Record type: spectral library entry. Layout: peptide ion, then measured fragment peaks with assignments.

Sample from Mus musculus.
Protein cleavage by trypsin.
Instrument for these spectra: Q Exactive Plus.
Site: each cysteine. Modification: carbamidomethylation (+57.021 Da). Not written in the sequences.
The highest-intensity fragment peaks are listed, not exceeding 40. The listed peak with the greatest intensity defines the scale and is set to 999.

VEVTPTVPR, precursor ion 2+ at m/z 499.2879
> 70.066 / 289 "imm(P)"
> 72.081 / 863 "imm(V)"
> 74.060 / 79 "imm(T)"
> 84.081 / 109
> 86.097 / 921
> 102.055 / 168 "imm(E)"
> 110.071 / 78
> 120.080 / 74
> 129.102 / 154
> 136.075 / 216
> 143.117 / 101
> 173.128 / 101
> 175.119 / 152 "y1"
> 183.112 / 79
> 183.148 / 143
> 199.180 / 159
> 201.123 / 836 "a2"
> 211.143 / 106
> 218.149 / 93
> 229.117 / 973 "b2"
> 233.127 / 117
> 255.145 / 114 "y2-NH3"
> 261.122 / 222
> 272.171 / 102 "y2"
> 285.174 / 129 "y5 2+"
> 328.185 / 131 "b3"
> 407.190 / 116
> 472.284 / 80 "y4"
> 515.256 / 120
> 526.259 / 96
> 527.279 / 190
> 569.338 / 999 "y5"
> 624.333 / 431
> 626.348 / 86
> 670.386 / 415 "y6"
> 726.369 / 111
> 769.453 / 612 "y7"
> 772.392 / 196
> 798.445 / 82
> 898.494 / 73 "y8"
Confidence: confident

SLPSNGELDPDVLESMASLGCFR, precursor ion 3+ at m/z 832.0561
> 173.129 / 65 "a2"
> 175.119 / 240 "y1"
> 213.086 / 132 "DP internal"
> 235.144 / 220
> 243.133 / 129 "EL internal"
> 244.165 / 266
> 263.139 / 237
> 312.155 / 270 "PDV internal"
> 322.187 / 90 "y2"
> 353.178 / 64
> 355.068 / 65
> 356.161 / 63
> 482.219 / 80 "y3"
> 485.203 / 74 "PSNGE internal"
> 539.240 / 999 "y4"
> 569.327 / 230
> 652.323 / 374 "y5"
> 713.311 / 595
> 716.394 / 130
> 739.352 / 771 "y6"
> 810.389 / 718 "y7"
> 900.516 / 93
> 913.433 / 90 "b9"
> 925.392 / 131
> 941.430 / 248 "y8"
> 1024.455 / 139
> 1028.463 / 382 "y9"
> 1157.504 / 123 "y10"
> 1224.583 / 256 "b12"
> 2089.594 / 85
Confidence: confident

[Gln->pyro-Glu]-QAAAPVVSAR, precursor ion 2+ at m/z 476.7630
> 70.066 / 143 "imm(P)"
> 72.081 / 140 "imm(V)"
> 84.081 / 124
> 86.097 / 999
> 110.072 / 84
> 120.081 / 139
> 128.107 / 51
> 129.103 / 230
> 147.113 / 49
> 169.134 / 114
> 173.129 / 49
> 175.119 / 80 "y1"
> 197.128 / 88
> 199.181 / 324
> 201.123 / 76
> 226.118 / 86 "a3"
> 227.175 / 107
> 237.134 / 55
> 254.114 / 143 "b3"
> 272.124 / 41
> 276.170 / 63
> 297.157 / 44
> 314.692 / 70 "y6 2+"
> 327.207 / 102
> 333.189 / 63 "y3"
> 361.209 / 42
> 366.177 / 90
> 391.198 / 81
> 432.256 / 196 "y4"
> 465.246 / 48
> 498.267 / 89
> 523.262 / 57
> 531.327 / 70 "y5"
> 597.335 / 83
> 622.330 / 47
> 628.377 / 438 "y6"
> 693.365 / 112
> 708.367 / 48
> 726.377 / 182
> 839.460 / 113
Confidence: confident

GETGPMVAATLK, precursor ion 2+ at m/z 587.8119
> 84.045 / 178 "imm(E-H2O)"
> 84.081 / 606 "imm(K-NH3)"
> 86.097 / 999 "imm(L/I)"
> 101.071 / 173
> 102.055 / 106 "imm(E)"
> 110.071 / 213
> 120.081 / 174
> 129.102 / 569 "y1-H2O"
> 136.076 / 352
> 141.065 / 211
> 147.113 / 345 "y1"
> 159.077 / 445 "a2"
> 175.119 / 279
> 182.129 / 105
> 187.071 / 433 "b2"
> 187.144 / 410
> 197.128 / 98
> 200.140 / 175
> 210.124 / 161
> 215.138 / 98
> 228.134 / 189
> 229.100 / 80
> 231.097 / 79
> 242.149 / 190 "VAA internal"
> 244.092 / 80
> 247.108 / 458
> 325.188 / 105
> 415.744 / 156 "y8 2+"
> 456.224 / 340
> 457.206 / 309
> 503.317 / 394 "y5"
> 602.385 / 307 "y6"
> 714.391 / 171
> 733.426 / 223 "y7"
> 789.460 / 229
> 830.475 / 388 "y8"
> 887.500 / 218 "y9"
> 975.520 / 87
> 988.552 / 83 "y10"
> 1046.557 / 82
Confidence: confident

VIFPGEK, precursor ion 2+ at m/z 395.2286
> 70.066 / 311 "imm(P)"
> 72.081 / 430 "imm(V)"
> 84.045 / 78 "imm(E-H2O)"
> 84.081 / 81 "imm(K-NH3)"
> 86.097 / 999 "imm(L/I)"
> 101.071 / 87
> 102.055 / 55 "imm(E)"
> 104.053 / 51
> 110.072 / 78
> 120.081 / 104 "imm(F)"
> 129.102 / 111 "y1-H2O"
> 130.086 / 42 "y1-NH3"
> 136.076 / 39
> 143.118 / 73
> 147.113 / 108 "y1"
> 166.054 / 38
> 175.119 / 164
> 183.149 / 65
> 185.165 / 502 "a2"
> 197.129 / 114
> 213.160 / 117 "b2"
> 215.138 / 73
> 225.124 / 35
> 248.161 / 39
> 276.156 / 34 "y2"
> 284.122 / 54 "PGE internal"
> 306.160 / 71
> 333.177 / 54 "y3"
> 338.665 / 46
> 353.182 / 36
> 359.239 / 92
> 379.209 / 41
> 419.243 / 72
> 430.229 / 275 "y4"
> 530.279 / 58
> 547.302 / 79
> 557.319 / 35
> 559.286 / 57 "y5-H2O"
> 577.298 / 244 "y5"
> 579.269 / 163
Confidence: confident